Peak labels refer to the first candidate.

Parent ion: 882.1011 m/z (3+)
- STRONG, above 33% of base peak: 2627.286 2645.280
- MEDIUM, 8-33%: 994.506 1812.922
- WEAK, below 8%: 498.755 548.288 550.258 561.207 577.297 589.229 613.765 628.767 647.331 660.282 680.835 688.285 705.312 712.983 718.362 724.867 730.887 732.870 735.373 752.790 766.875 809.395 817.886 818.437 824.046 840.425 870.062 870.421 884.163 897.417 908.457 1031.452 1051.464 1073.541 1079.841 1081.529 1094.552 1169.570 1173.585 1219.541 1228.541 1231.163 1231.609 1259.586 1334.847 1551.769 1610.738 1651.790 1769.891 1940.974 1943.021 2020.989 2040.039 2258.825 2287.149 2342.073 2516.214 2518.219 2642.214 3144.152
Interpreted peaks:
y6: 840.425
y8: 994.506
y9++: 548.288
y15: 1812.922
y16: 1940.974
y17: 2040.039
y22: 2516.214
b10-NH3: 1031.452
b14-NH3++: 766.875
ID: QGNGTFVQTDKPLYTPGQQVYFR
Est. probability: 90%
Next best: none close
Modifications: none
Molecular formula: C120H178N32O36
Monoisotopic mass: 2643.3082 Da
Error: -10.1 ppm
Intensity explained: 18%
Bond coverage: 7 of 22
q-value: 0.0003
Protein: Alpha-2-macroglobulin-like protein 1 (A2ML1, A8K2U0)
Position in protein: 118-140
Neutral mass: 2643.281 Da

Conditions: The sample is from Homo sapiens. The sample: material: esophageal biopsy. Digestion: trypsin. The spectra were recorded on timsTOF Pro 2.